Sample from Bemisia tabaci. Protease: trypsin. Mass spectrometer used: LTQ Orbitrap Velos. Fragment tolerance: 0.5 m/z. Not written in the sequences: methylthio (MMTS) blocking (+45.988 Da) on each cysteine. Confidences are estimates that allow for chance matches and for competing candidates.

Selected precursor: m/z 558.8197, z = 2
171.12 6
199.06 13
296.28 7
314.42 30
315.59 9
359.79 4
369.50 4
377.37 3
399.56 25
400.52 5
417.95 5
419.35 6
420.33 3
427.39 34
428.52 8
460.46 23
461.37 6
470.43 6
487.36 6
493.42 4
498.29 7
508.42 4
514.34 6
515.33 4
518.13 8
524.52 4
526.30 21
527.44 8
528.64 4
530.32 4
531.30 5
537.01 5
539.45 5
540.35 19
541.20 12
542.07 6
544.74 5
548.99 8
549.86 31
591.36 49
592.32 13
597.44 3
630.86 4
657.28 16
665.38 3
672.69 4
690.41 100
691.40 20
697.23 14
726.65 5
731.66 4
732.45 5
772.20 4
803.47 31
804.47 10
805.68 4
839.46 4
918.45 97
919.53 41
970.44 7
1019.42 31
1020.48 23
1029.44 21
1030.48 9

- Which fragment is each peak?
  y5 591.36, y6 690.41, y7 803.47, y8 918.45, y9 1019.42, b2 199.06, b4 427.39, b5 526.30, b6 657.28, b9 970.44, b8-H2O 839.46, a2 171.12, a5 498.29, parent-H2O++ 549.86, b4 isotope 428.52, b5 isotope 527.44, y5 isotope 592.32, y6 isotope 691.40, y7 isotope 804.47, y8 isotope 919.53, y9 isotope 1020.48

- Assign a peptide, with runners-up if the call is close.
  PTDIVMSLLK
Assignment confidence: 0.99

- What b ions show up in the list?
  b2, b4, b5, b6 and b9.

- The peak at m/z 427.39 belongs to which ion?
  It is b4 at m/z 427.39: the first 4 residues (PTDI), charge 1+.

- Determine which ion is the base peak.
  The peak at m/z 690.41 comes from y6, that is, the last 6 residues (VMSLLK), charge 1+.

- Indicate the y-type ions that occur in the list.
  y5, y6, y7, y8 and y9.